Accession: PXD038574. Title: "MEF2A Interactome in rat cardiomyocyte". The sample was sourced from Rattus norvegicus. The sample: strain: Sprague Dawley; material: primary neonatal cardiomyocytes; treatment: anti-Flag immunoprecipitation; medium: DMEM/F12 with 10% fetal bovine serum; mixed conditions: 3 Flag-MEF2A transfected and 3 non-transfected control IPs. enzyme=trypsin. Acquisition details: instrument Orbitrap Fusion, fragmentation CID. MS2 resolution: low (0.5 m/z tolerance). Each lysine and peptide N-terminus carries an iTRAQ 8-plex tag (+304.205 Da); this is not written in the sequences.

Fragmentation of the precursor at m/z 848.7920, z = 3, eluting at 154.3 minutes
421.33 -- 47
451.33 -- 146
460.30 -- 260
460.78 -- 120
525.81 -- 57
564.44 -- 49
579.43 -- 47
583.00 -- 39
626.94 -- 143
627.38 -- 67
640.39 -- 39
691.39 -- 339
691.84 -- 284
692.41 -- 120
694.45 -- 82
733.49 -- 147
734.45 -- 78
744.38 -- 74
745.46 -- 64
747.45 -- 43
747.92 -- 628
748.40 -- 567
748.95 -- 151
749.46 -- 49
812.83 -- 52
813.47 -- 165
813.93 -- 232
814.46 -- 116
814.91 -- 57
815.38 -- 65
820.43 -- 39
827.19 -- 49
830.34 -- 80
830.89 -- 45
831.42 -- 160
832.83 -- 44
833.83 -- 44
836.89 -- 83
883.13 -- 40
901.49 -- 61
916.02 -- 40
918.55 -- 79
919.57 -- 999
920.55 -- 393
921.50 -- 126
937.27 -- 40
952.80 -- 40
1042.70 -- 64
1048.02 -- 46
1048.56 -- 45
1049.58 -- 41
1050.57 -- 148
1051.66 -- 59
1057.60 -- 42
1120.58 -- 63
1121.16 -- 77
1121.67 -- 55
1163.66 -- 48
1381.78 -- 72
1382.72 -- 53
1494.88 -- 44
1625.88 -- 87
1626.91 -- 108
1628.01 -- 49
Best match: TIDWVSFVEIMPQN(+0.98)QK (0.80); else TIDWVSFVEIMPQ(+0.98)NQK (0.10); else TIDWVSFVEIMPQNQ(+0.98)K (0.10)
The fragments leave the site open.
Precursor neutral mass: 2543.354 Da
Peaks accounted for (best match):
- y1, 451.33
- y2, 579.43
- y3, 694.45
- y6, 1050.57
- y6(2+), 525.81
- y7, 1163.66
- b4, 820.43
- b8(2+), 626.94
- b9, 1381.78
- b9(2+), 691.39
- b10, 1494.88
- b10(2+), 747.92
- y5(2+) or b5(2+), 460.30
- y11(2+) or b11(2+), 813.47
- y5 or b5, 919.57
- y11 or b11, 1625.88
- y6 iso1, 1051.66
- b9 iso1, 1382.72